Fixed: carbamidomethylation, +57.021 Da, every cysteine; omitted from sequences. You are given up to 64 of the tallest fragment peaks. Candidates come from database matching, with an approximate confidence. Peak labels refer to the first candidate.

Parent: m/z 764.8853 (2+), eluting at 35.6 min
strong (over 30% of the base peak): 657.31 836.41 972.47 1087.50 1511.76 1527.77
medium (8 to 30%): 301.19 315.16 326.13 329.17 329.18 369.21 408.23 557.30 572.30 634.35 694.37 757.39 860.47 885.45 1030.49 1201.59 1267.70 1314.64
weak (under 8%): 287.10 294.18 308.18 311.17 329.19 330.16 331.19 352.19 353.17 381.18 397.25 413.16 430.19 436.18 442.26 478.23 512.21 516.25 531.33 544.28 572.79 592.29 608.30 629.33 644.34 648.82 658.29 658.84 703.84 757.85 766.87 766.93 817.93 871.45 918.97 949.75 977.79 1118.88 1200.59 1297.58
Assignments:
294.18: y2
301.19: a3
311.17: b3-H2O
315.16: int. SQV
329.18: b3
408.23: y3
442.26: b4
478.23: y8-NH3²⁺
512.21: int. SYNF
557.30: b5
592.29: y10-NH3²⁺
648.82: y11-H2O²⁺
757.39: y6
871.45: b8
885.45: y7
972.47: y8
1087.50: y9
1200.59: y10
1297.58: y11-NH3
1314.64: y11
Possible sequences:
* TLNIDSQVSYNFK (99%)
Elemental formula: C68H105N17O23 | Calculated monoisotopic mass: 1527.7569 Da | Explained intensity: 32% | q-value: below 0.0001 | Protein match: TonB-dependent receptor (CCNA_00451, A0A0H3C3S0) | Residues: 956-968 | Precursor neutral mass: 1527.756 Da | Residues the ladder does not order: T1-L2, S9-Y10, F12-K13

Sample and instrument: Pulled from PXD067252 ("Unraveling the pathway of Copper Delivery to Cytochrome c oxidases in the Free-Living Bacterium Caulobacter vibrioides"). The origin of the sample is Caulobacter vibrioides NA1000. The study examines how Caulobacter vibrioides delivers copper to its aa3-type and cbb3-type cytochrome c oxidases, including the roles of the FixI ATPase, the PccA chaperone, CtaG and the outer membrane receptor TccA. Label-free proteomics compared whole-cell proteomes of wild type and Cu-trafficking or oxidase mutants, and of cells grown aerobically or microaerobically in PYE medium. The sample: strain: NA1000; material: whole cells. Digested with trypsin. The experiment used timsTOF Pro as its mass spectrometer.